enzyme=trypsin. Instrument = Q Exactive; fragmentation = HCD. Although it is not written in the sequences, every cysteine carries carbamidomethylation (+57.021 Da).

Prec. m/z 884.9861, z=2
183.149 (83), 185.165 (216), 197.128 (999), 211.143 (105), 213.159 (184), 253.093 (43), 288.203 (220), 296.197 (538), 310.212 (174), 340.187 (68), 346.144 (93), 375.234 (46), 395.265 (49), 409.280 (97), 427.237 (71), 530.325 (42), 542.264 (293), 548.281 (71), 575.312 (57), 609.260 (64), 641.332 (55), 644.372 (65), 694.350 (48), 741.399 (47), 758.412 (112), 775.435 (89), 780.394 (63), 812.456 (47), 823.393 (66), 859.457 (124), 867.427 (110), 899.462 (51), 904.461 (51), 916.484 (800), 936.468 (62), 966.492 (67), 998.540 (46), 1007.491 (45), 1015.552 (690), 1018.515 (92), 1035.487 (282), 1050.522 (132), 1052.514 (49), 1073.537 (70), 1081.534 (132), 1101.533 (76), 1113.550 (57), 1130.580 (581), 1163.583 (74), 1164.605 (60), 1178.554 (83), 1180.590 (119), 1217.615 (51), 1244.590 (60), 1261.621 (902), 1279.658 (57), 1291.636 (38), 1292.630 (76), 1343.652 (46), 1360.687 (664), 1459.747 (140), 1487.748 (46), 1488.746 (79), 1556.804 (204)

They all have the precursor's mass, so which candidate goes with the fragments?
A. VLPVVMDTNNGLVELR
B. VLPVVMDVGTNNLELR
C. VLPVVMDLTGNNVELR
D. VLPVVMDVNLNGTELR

VLPVVMDVGTNNLELR, labeled B. Compare the matched b and y ions: 10 for A, 15 for B, 10 for C and 12 for D.

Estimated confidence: 0.99
Peak annotations: 197.128 is internal-PV, 1261.621 is y11+, 916.484 is y8+, 1015.552 is y9+, 1360.687 is y12+, 1130.580 is y10+, 296.197 is internal-PVV, 542.264 is internal-PVVMD, 288.203 is y2+, 185.165 is a2+, 1556.804 is y14+, 213.159 is b2+, 310.212 is b3+, 1459.747 is y13+, 859.457 is y7+, 758.412 is y6+, 211.143 is internal-LP, 409.280 is b4+, 346.144 is internal-VMD, 183.149 is internal-LP-CO, 427.237 is internal-PVVM, 644.372 is y5+, 1244.590 is y11-NH3+, 1113.550 is y10-NH3+, 641.332 is internal-PVVMDV, 899.462 is y8-NH3+, 1343.652 is y12-NH3+, 530.325 is y4+